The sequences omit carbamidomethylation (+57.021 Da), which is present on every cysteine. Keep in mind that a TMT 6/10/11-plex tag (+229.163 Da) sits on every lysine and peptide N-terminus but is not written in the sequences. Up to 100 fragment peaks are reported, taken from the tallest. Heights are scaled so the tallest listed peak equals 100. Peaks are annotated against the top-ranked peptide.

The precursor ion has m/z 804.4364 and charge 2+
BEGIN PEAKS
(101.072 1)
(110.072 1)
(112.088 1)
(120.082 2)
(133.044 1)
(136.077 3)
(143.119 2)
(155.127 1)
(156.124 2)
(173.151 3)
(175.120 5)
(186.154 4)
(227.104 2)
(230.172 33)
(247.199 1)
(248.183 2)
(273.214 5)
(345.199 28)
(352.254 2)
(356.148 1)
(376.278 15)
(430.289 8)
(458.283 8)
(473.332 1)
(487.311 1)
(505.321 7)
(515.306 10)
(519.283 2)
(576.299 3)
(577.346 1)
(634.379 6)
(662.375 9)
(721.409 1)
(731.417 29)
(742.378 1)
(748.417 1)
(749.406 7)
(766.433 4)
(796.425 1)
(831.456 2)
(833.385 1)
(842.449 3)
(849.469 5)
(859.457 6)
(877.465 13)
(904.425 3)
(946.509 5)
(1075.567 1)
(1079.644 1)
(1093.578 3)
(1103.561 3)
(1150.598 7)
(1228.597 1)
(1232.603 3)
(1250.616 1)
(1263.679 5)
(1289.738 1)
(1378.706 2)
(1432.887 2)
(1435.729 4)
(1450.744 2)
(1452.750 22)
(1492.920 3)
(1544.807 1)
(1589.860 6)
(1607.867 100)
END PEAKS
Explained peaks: y1 = 376.278, y2 = 505.321, y4 = 731.417, y6 = 946.509, y7 = 1093.578, y8 = 1150.598, y9 = 1263.679, b1 = 345.199, b2 = 458.283, b3 = 515.306, b4 = 662.375, b5 = 749.406, b6 = 877.465, b8 = 1103.561, b9 = 1232.603, y5-NH3 = 842.449, y7-H2O = 1075.567, a2 = 430.289, a3 = 487.311, a4 = 634.379, a5 = 721.409, a6 = 849.469, p = 1607.867, PE internal = 227.104, PEE internal = 356.148, imm. Q = 101.072, imm. F = 120.082, whole tag = 230.172
Proposed sequence: DIGFSQPEEK (confident, 99%)
Modifications: only the fixed ones
Formula: C66[13C]8H116N14[15N]2O23
Theoretical neutral mass: 1606.8608 Da
Precursor error: -1.6 ppm
Matched intensity: 75%
Backbone bonds with an ion: 8 of 9
From protein: ATP-dependent protease ATPase subunit HslU (hslU, Q0KF69)
Position in protein: 142-151
Taxon: Cupriavidus necator

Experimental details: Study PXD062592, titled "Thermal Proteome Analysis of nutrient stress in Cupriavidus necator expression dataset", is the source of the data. organism=Cupriavidus necator H16. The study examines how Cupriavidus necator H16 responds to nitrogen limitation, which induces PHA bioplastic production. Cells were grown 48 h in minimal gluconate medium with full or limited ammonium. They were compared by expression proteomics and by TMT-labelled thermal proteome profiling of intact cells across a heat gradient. Cells lysed in urea or heated over a 30–100 °C gradient then lysed; tryptic digestion, TMT-10plex labelling for thermal profiling; nano-LC C18, 300 min gradient; Q Exactive positive mode, top-12 DDA HCD; MaxQuant search. enzyme=trypsin. Instrument: Q Exactive. The software merged each recognised isotope cluster into one peak at charge 1.